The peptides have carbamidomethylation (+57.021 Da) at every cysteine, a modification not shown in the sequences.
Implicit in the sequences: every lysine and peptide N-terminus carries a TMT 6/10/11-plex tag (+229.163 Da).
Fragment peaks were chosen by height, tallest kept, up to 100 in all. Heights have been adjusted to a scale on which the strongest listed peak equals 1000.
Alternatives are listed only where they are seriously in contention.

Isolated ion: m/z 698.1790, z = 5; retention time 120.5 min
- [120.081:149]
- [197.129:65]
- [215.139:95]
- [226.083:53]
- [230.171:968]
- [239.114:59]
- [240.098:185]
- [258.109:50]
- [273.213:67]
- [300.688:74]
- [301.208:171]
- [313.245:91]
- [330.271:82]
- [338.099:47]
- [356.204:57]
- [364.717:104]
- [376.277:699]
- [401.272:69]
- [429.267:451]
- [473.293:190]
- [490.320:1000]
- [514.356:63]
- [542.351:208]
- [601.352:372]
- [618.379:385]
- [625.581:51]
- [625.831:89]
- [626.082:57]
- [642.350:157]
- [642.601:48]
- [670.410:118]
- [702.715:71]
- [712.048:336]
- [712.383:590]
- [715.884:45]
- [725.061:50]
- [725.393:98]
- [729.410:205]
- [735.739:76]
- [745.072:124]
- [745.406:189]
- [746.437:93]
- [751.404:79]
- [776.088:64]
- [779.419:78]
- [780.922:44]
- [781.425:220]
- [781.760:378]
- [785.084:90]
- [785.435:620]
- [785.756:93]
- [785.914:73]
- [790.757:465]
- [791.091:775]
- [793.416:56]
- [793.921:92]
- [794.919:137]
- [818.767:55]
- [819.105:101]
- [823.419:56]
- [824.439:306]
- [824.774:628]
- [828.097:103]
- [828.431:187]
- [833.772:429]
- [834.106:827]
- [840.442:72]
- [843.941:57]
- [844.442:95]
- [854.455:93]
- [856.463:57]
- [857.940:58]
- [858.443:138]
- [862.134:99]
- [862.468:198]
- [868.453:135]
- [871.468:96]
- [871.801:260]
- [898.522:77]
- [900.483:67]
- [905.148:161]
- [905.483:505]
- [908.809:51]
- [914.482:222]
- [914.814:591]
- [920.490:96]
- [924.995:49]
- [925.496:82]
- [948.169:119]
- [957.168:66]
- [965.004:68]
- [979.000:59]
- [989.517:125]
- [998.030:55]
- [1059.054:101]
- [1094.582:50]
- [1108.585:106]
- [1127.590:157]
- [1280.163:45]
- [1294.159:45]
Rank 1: AQLQDLNDRFASFIERVHELEQQNK
Conf.: almost certain, 99%
Could also be: none found
PTMs: only the fixed ones
Elemental formula: C147[13C]8H246N42[15N]2O47
Explained intensity: 67%
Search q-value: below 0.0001
Residues whose order the peaks leave open: N7-D8
Peaks accounted for: {"376.277": "y1", "490.320": "y2", "618.379": "y3", "746.437": "y4", "301.208": "b1", "429.267": "b2", "542.351": "b3", "670.410": "b4", "785.435": "b5", "898.522": "b6", "1127.590": "b8", "642.350": "b9++", "715.884": "b10++", "751.404": "b11++", "794.919": "b12++", "868.453": "b13++", "924.995": "b14++", "989.517": "b15++", "712.048": "b16+++", "745.072": "b17+++", "790.757": "b18+++", "833.772": "b19+++", "871.468": "b20+++", "914.482": "b21+++", "957.168": "b22+++", "473.293": "y2-NH3", "601.352": "y3-NH3", "729.410": "y4-NH3", "785.914": "b12-H2O++", "1059.054": "b16-NH3++", "1108.585": "b17-NH3++", "273.213": "a1", "401.272": "a2", "514.356": "a3", "240.098": "internal-EQ-H2O", "258.109": "internal-EQ", "120.081": "imm. F", "230.171": "cleaved tag", "712.383": "b16+++ isotope", "745.406": "b17+++ isotope", "791.091": "b18+++ isotope", "834.106": "b19+++ isotope", "871.801": "b20+++ isotope", "914.814": "b21+++ isotope", "925.496": "b14++ isotope"}

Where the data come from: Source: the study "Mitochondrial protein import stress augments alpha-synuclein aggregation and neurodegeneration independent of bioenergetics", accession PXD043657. In terms of species, the sample is from Mus musculus. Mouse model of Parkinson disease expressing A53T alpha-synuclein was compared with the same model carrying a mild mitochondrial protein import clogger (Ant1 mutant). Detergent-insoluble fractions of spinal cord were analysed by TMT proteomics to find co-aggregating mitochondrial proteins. Recorded for this sample: material: spinal cord, Triton X-100 insoluble fraction; extract: 0.5% Triton X-100 insoluble fraction. Proteins were digested with trypsin. Data were collected on Orbitrap Fusion Lumos.